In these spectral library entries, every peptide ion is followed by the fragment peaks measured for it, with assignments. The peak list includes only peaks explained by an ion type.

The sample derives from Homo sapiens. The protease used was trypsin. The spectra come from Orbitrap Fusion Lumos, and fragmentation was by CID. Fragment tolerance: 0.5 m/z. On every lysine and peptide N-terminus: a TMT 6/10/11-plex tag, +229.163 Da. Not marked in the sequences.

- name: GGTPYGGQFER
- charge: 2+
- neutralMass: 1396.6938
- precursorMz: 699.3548
MZ,Abundance,assignment
287.20,18,b(1)
316.12,6,a(2)
344.11,20,b(2)
417.09,38,a(3)
445.05,55,b(3)
446.00,10,b(3) isotope
676.16,10,y(6)-NH3
690.25,100,prec-H2O++
693.44,23,y(6)
705.22,20,b(5)
762.22,18,b(6)
819.30,15,b(7)
820.38,7,b(7) isotope
856.30,8,y(7)
947.50,56,b(8)
953.31,93,y(8)
954.33,33,y(8) isotope
1054.32,5,y(9)
1094.34,19,b(9) or y(10)-NH3
1223.44,72,b(10)
1224.45,17,b(10) isotope
$$$$
Conf.: very strong

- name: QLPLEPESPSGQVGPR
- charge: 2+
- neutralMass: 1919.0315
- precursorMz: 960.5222
MZ,Abundance,assignment
330.16,21,a(1)
358.18,82,b(1)
359.16,21,b(1) isotope
443.14,18,a(2)
471.13,87,b(2)
653.25,7,a(4)
664.24,5,b(4)-NH3
681.38,23,b(4)
782.35,20,a(5)
797.22,17,y(8)
810.36,100,b(5)
884.23,25,y(9)
1036.36,12,b(7)
1110.35,85,y(11)
1222.41,8,y(12)-NH3
1239.38,9,y(12)
1449.61,54,y(14)
1562.76,12,y(15)
1563.76,37,a(13)
$$$$
Conf.: strong

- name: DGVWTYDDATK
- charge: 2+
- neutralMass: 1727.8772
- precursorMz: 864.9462
MZ,Abundance,assignment
376.16,16,y(1)
477.18,19,y(2)
548.23,98,y(3)
549.26,10,y(3) isotope
663.23,57,y(4)
778.41,33,y(5)
855.92,100,prec-H2O++
951.28,22,b(6)
1066.33,67,b(7)
1181.32,69,b(8)
1182.32,20,b(8) isotope
1252.28,11,b(9)
$$$$
Conf.: very strong